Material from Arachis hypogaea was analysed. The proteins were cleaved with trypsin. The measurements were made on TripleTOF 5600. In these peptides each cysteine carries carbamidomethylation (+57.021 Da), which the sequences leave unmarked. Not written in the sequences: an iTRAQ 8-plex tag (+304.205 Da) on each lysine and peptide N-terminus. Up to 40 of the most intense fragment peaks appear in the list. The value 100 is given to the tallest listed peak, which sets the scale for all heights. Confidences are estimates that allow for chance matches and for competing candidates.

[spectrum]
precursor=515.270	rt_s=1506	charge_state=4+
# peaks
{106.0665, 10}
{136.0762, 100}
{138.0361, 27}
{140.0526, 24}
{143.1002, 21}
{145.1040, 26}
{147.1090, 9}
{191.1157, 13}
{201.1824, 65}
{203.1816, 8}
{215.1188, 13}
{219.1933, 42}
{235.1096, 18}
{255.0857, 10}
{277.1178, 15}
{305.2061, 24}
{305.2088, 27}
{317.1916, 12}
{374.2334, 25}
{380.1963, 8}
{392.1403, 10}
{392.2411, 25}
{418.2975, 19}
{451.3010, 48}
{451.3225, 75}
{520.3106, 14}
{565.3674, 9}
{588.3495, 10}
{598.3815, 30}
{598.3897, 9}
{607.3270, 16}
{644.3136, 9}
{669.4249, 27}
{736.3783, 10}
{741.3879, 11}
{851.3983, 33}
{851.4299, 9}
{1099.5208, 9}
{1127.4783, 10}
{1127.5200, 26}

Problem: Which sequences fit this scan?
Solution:
#1 SQSEN(+0.98)FEYVAFK: near certain

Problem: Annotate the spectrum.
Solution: immonium Y = 136.0762; b1 = 392.2411; y1 = 451.3225; b2 = 520.3106; y2 = 598.3897; b3 = 607.3270; y3 = 669.4249; b4 = 736.3783; b5 = 851.3983; a7 = 1099.5208; b7 = 1127.5200

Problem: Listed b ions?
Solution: b1, b2, b3, b4, b5 and b7.

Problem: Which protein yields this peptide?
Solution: Cupin type-1 domain-containing protein (Ahy_B06g081740, A0A444YLX0), residues 500 to 511 (other genes whose proteins hold it: 8).